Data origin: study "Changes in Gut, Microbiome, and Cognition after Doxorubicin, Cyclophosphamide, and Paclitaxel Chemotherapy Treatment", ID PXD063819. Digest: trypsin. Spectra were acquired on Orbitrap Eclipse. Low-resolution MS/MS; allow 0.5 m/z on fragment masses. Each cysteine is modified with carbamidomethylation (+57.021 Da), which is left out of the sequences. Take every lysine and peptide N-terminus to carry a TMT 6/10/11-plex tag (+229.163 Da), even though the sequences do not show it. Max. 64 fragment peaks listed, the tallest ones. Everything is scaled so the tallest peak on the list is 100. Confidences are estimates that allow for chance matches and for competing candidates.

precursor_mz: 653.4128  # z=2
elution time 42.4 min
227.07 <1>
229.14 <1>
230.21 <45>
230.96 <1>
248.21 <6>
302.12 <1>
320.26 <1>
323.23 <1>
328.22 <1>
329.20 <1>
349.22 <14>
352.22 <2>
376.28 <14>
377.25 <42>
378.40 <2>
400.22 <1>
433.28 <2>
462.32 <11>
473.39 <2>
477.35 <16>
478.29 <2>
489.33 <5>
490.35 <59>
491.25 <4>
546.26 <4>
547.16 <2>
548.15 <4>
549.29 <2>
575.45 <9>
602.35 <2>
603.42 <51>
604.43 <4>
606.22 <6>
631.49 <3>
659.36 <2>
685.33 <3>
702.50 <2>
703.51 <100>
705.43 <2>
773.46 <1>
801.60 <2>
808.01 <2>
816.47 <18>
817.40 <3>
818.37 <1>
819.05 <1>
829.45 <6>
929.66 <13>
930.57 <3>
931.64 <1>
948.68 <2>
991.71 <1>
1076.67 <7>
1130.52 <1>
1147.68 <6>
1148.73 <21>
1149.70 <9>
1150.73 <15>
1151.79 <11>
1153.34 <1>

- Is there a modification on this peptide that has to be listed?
  The answer is no.

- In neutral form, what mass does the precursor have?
  The calculation (m/z − 1.00728) × 2 returns 1304.811 Da.

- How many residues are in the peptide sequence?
  Residue count: 7.

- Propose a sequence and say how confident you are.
  - FLLPETK (confidence 99%)

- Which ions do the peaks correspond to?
  y1 376.28, y2 477.35, y4 703.51, y4^2 352.22, y5 816.47, y6 929.66, b1 377.25, b2 490.35, b3 603.42, b5 829.45, b6 930.57, y4-H2O 685.33, b2-NH3 473.39, a1 349.22, a2 462.32, a3 575.45, b1 iso1 378.40, y2 iso1 478.29, b2 iso1 491.25, b3 iso1 604.43, y5 iso1 817.40, b6 iso1 931.64

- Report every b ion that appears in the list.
  b1, b2, b3, b5 and b6.